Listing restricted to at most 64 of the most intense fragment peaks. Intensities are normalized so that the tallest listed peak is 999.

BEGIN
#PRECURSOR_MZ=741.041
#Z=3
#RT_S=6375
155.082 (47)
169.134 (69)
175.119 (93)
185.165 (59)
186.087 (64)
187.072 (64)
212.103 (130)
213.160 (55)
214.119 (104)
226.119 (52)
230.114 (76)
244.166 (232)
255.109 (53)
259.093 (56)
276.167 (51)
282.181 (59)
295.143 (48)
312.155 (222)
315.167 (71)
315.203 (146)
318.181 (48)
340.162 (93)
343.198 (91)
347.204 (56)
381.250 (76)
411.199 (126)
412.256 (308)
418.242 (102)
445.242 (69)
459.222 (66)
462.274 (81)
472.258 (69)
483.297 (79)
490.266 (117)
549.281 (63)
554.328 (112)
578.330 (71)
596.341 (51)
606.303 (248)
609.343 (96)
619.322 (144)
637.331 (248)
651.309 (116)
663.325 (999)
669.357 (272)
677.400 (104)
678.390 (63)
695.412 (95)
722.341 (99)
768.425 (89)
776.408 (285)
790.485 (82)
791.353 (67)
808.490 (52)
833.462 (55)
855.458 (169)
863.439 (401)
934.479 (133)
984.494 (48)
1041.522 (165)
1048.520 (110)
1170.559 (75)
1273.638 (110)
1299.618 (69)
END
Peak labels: 175.119 y1, 276.167 y2, 347.204 y3, 418.242 y4, 549.281 y5, 606.303 y6, 663.325 y7, 776.408 y8, 863.439 y9, 934.479 y10, 1048.520 y11, 1273.638 y14, 230.114 b3, 343.198 b4, 490.266 b5, 637.331 b6, 833.462 b8, 295.143 y6-NH3++, 155.082 b2-H2O, 212.103 b3-H2O, 472.258 b5-H2O, 619.322 b6-H2O, 315.203 a4, 462.274 a5, 609.343 a6, 186.087 internal-AN, 226.119 internal-PGA, 312.155 internal-PVD, 315.167 internal-SLGG, 318.181 internal-GLF, 340.162 internal-PGAN, 411.199 internal-PGANA, 459.222 internal-FPVD
Sequences that fit:
  ATGLFFPVDPGANASLGGMAATR | confident, 99%
Modifications: none
Theoretical neutral mass: 2220.0997 Da
Explained intensity: 61%
Bond coverage: 17 of 22
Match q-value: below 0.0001
Neutral mass: 2220.101 Da
Order taken from the database: A1-G3, P7-V8, P10-A12

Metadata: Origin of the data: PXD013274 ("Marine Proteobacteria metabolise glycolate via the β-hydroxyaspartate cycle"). The sample under study is from Paracoccus denitrificans PD1222. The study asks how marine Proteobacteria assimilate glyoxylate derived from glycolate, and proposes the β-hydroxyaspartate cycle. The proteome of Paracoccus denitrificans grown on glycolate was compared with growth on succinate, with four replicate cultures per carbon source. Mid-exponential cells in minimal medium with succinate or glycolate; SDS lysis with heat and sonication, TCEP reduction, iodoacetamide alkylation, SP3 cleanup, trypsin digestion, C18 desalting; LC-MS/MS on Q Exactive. Protein cleavage by trypsin. The instrument used was Q Exactive.